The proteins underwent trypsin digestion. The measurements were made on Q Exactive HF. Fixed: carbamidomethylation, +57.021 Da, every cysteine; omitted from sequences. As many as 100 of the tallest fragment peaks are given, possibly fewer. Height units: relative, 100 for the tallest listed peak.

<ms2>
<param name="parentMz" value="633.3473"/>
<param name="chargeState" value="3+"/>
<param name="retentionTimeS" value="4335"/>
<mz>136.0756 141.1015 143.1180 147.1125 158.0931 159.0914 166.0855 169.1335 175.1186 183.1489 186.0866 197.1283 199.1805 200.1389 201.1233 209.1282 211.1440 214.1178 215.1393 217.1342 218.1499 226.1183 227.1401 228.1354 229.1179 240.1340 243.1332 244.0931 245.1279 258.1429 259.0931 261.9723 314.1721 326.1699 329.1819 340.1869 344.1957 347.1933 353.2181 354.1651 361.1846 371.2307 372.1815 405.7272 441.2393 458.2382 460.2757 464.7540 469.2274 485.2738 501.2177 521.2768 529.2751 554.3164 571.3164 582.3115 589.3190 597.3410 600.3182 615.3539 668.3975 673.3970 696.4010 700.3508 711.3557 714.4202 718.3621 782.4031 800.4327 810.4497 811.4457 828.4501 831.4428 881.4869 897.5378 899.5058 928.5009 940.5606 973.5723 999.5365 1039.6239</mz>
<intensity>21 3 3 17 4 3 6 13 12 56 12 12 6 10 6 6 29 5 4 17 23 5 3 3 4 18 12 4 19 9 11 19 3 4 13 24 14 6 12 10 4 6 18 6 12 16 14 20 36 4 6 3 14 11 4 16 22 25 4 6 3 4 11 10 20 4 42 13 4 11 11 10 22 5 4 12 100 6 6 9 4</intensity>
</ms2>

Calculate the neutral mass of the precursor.
Take the m/z, subtract 1.00728, multiply what remains by 3, and you get 1897.020 Da.

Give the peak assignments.
928.5009 y8, 183.1489 int LP-CO, 718.3621 y6, 469.2274 int PIEE, 211.1440 int LP, 597.3410 b5-H2O, 340.1869 int PIE, 218.1499 y2, 589.3190 y5, 831.4428 y7, 711.3557 int PIEELE, 464.7540 y8 2+, 245.1279 int PF, 240.1340 b2-H2O, 147.1125 y1, 217.1342 int PF-CO, 458.2382 int PFVN, 582.3115 int PIEEL, 460.2757 y4, 529.2751 int PFVNA, 344.1957 int PFV, 329.1819 y3-H2O, 243.1332 int IE, 186.0866 int NA, 353.2181 b3-H2O, 899.5058 b8, 811.4457 b7-NH3, 810.4497 b7-H2O, 259.0931 int EE, 696.4010 b6-H2O, 700.3508 y6-H2O, 828.4501 b7, 200.1389 y2-H2O, 999.5365 y9, 258.1429 b2, 347.1933 y3, 501.2177 int EELE, 371.2307 b3, 405.7272 b7-H2O 2+, 615.3539 b5, 201.1233 y2-NH3, 214.1178 int VN, 881.4869 b8-H2O, 158.0931 int NA-CO, 714.4202 b6, 215.1393 int IE-CO, 571.3164 y5-H2O, 361.1846 int FVN, 600.3182 int PFVNAA, 314.1721 int LEA

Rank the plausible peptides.
EKLPFVNAAPIEELEAK, high

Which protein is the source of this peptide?
serine--tRNA ligase (DPMN_004336, A0A9D4MSH3), residues 465 to 481.

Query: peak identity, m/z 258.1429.
The signal at m/z 258.1429 is annotated b2: the first 2 residues (EK), charge 1+.